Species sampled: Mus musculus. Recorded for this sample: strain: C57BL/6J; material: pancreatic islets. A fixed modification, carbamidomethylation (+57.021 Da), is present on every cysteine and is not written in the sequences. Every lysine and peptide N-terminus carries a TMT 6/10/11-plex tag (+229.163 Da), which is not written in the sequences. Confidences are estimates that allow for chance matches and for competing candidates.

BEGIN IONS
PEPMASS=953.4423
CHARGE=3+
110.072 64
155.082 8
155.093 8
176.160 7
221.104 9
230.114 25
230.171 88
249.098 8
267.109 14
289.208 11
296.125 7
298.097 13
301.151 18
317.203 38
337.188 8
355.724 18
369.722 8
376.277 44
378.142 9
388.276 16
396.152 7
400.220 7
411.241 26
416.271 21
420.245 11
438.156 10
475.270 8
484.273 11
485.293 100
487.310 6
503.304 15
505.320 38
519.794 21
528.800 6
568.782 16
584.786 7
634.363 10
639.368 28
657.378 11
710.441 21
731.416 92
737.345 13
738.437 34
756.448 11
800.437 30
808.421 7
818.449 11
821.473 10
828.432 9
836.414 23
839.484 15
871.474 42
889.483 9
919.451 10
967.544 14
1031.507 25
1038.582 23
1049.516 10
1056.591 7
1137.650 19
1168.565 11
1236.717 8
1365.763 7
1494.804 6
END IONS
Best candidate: SVS[Phospho]PGVTQAVVEEHCAS[Phospho]PEEK (0.98)
Theoretical neutral mass: 2857.3012 Da
Mass error: +1.4 ppm
Intensity explained: 77%
Backbone bonds with an ion: 8 of 20
Species: Mus musculus
Residues the ladder does not order: S3-G5, T7-S17
Explained peaks: imm. H (110.072); PG internal (155.082); TQ internal (230.114); tag ion (230.171); EH-H2O internal (249.098); EH internal (267.109); a1 (289.208); HC internal (298.097); TQA internal (301.151); b1 (317.203); y1 (376.277); EEH-H2O internal (378.142); a2 (388.276); EEH internal (396.152); VTQA internal (400.220); b2 (416.271); b3-H3PO4 (485.293); y2-H2O (487.310); y2 (505.320); y8-H3PO4++ (584.786); y3 (634.363); b5-H3PO4 (639.368); y4 (731.416); b5 (737.345); b6-H3PO4 (738.437); y5-H3PO4 (800.437); a6 (808.421); b6 (836.414); b7-H3PO4 (839.484); y6-H3PO4 (871.474); b7-H2O (919.451); b8-H3PO4 (967.544); y7-H3PO4 (1031.507); b9-H3PO4 (1038.582); b10-H3PO4 (1137.650); y8-H3PO4 (1168.565); b11-H3PO4 (1236.717); b12-H3PO4 (1365.763); b13-H3PO4 (1494.804)